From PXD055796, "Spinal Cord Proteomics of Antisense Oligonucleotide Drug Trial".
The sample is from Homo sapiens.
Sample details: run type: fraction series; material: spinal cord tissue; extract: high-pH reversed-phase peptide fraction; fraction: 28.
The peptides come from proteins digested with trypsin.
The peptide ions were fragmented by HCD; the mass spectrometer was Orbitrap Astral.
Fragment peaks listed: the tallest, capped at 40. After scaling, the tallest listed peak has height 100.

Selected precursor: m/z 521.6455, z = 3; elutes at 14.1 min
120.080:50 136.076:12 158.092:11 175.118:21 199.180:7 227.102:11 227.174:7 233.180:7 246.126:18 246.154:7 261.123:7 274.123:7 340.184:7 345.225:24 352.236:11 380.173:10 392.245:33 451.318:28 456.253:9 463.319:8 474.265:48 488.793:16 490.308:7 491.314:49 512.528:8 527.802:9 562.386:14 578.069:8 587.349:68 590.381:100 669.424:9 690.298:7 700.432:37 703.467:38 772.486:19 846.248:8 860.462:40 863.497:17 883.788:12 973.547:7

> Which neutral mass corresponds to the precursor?
Multiplying (m/z − 1.00728) by 3 gives a neutral mass of 1561.915 Da.

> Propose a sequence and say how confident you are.
* (+304.21)-SVVLC(+57.02)LLEVAR	99%

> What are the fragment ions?
175.118 [y_1], 246.154 [y_2], 345.225 [y_3], 474.265 [y_4], 587.349 [y_5], 700.432 [y_6], 860.462 [y_7], 973.547 [y_8], 392.245 [b_1], 491.314 [b_2], 590.381 [b_3], 703.467 [b_4], 863.497 [b_5], 158.092 [y_1-NH3], 456.253 [y_4-H2O], 527.802 [y_9-H2O++], 463.319 [a_2], 562.386 [a_3], 199.180 [int LL-CO], 227.174 [int LL], 246.126 [int LC(+57.02)-CO], 274.123 [int LC(+57.02)]